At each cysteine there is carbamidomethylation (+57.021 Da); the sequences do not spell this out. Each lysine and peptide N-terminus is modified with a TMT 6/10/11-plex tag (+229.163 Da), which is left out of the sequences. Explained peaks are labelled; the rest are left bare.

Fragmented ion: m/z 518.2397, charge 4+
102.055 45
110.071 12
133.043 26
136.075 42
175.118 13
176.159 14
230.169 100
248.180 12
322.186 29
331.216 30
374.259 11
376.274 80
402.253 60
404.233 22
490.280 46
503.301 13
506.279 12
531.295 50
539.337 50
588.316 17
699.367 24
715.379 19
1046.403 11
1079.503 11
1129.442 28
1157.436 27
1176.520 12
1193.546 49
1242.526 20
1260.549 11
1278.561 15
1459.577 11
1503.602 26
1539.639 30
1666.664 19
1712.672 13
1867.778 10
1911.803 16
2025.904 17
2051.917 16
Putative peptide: no confident match

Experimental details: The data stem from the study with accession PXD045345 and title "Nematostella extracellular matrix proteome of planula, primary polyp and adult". This sample is of Nematostella vectensis origin. The sample: material: decellularized mesoglea (extracellular matrix). Protein digestion was performed with trypsin. Which instrument? Q Exactive.